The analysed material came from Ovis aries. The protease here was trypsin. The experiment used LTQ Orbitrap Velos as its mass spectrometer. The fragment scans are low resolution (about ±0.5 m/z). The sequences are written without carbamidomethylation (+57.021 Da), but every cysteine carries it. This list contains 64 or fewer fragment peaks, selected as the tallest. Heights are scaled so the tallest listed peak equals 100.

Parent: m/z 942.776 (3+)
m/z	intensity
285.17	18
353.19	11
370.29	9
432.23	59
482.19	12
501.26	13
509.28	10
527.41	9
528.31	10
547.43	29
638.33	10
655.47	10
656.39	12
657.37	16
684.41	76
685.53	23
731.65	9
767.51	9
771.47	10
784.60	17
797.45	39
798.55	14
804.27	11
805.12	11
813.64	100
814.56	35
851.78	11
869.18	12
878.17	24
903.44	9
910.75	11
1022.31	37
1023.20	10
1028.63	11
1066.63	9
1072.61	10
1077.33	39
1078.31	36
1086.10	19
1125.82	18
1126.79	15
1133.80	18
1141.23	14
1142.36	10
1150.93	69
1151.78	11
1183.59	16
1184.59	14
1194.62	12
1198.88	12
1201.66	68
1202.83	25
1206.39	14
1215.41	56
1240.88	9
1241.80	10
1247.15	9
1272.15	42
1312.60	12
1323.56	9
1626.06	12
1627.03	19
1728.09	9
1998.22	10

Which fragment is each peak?
285.17,b(3)
370.29,a(4)
432.23,y(4)
509.28,b(5)-H2O
527.41,b(5)
547.43,y(5)
638.33,b(6)-H2O
656.39,b(6)
684.41,y(6)
685.53,y(6) 13C
767.51,b(7)-NH3 or y(19)+++
784.60,b(7)
797.45,y(7)
798.55,y(7) 13C
813.64,y(14)++
851.78,b(14)++
869.18,y(15)-H2O++
878.17,y(15)++
1022.31,y(17)++
1072.61,b(9)
1077.33,y(18)-H2O++
1086.10,y(18)++
1125.82,y(10)
1126.79,y(10) 13C
1150.93,y(19)++
1183.59,b(10)-H2O
1201.66,b(10)
1202.83,b(10) 13C
1215.41,y(20)++
1240.88,y(11)
1626.06,y(14)

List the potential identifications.
VGQLEEQCQEPCQDTVKIHDVTGR
Match confidence: 0.99
Next best: none close

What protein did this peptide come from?
Fibrinogen gamma chain (JEQ12_007052, A0A835ZR75), residues 202 to 225; it is shared, with other genes numbering 1.

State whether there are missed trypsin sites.
After K17; 1 in total.

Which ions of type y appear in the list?
y4, y5, y6, y7, y10, y11, y14, y15, y17, y18, y19 and y20.

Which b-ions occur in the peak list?
b3, b5, b6, b7, b9, b10 and b14.